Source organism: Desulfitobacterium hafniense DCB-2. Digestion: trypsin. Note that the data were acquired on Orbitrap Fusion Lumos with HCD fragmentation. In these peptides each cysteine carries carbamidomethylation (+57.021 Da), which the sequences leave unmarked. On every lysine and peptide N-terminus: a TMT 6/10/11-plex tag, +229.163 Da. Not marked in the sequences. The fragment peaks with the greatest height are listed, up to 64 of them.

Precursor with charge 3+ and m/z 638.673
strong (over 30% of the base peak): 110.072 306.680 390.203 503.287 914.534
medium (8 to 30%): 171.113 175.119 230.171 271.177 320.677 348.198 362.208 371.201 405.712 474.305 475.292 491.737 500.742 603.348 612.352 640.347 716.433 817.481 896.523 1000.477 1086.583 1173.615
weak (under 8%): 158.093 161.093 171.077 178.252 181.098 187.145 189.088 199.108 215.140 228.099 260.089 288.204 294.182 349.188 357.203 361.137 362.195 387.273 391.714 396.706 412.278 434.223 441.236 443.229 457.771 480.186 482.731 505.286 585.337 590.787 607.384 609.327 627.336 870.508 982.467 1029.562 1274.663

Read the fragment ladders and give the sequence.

The precursor has m/z 638.673 and charge 3+, which gives a neutral mass of 1912.997 Da.

y series, C-terminal end first, starting from the mass of water plus a proton (19.018):
y1 175.119: +156.101 = R
y2 288.204: +113.085 = L/I
y3 387.273: +99.069 = V
y4 474.305: +87.032 = S
y5 603.348: +129.043 = E
y6 716.433: +113.085 = L/I
y7 817.481: +101.048 = T
y8 914.534: +97.053 = P
y9 1029.562: +115.028 = D
y10 1086.583: +57.021 = G
y11 1173.615: +87.032 = S
y12 1274.663: +101.048 = T
What remains between the final y ion and the whole peptide (MH+)? 639.34 = a stretch of undetermined residues

b ions read from the N-terminal end; the starting point is a proton (1.007):
b1 390.203: +389.196 = C(+57.02) with the terminal +229.16
b2 503.287: +113.084 = L/I
b3 640.347: +137.060 = H
b? 1000.477: +360.130 = a stretch of undetermined residues

Match: CIHTSGDPTLESVIR, calculated mass 1912.988 Da. Note that the steps do not separate L from I.

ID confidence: 99%
Assignments:
y1 175.119
y2 288.204
y3 387.273
y4 474.305
y5 603.348
y6 716.433
y7 817.481
y8 914.534
y8(2+) 457.771
y9 1029.562
y10 1086.583
y11 1173.615
y12 1274.663
b1 390.203
b2 503.287
b3 640.347
b3(2+) 320.677
b4(2+) 371.201
b6(2+) 443.229
b7 1000.477
b7(2+) 500.742
y1-NH3 158.093
y2-NH3 271.177
y5-H2O 585.337
y8-H2O 896.523
b4-H2O(2+) 362.195
b5-H2O(2+) 405.712
b6-H2O(2+) 434.223
b7-H2O 982.467
b7-H2O(2+) 491.737
b9-H2O(2+) 590.787
a1 362.208
a2 475.292
a3 612.352
int TS-CO 161.093
int TS-H2O 171.077
int PT-CO 171.113
int PT-H2O 181.098
int TL-CO 187.145
int TS 189.088
int PT 199.108
int TL 215.140
int SGD 260.089
int TSGD 361.137
int PTLE 441.236
int PTLESV 627.336
imm(H) 110.072
tag ion 230.171